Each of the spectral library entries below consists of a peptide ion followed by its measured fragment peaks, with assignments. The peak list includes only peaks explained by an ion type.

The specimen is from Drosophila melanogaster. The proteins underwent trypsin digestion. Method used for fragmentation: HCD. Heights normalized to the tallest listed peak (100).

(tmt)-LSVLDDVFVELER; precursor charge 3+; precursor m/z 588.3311
102.056 9 imm. E
120.081 100 imm. F
158.092 11 y1-NH3
175.119 56 y1
187.108 6 int. SV
201.124 10 int. LD-CO
215.139 17 int. EL-CO
219.150 25 int. VF-CO
229.118 21 int. LD
230.170 56 intact tag
243.134 8 int. EL
247.144 15 int. VF
287.135 9 y2-NH3
304.161 7 y2
315.259 11 a1
343.254 25 b1
376.187 11 int. FVE
402.292 10 a2
412.276 7 b2-H2O
417.246 17 y3
430.286 52 b2
501.360 18 a3
511.344 10 b3-H2O
528.277 7 y4-H2O
529.355 48 b3
546.289 17 y4
642.440 14 b4
645.359 23 y5
757.466 14 b5
792.425 19 y6
872.494 47 b6
ID confidence: firm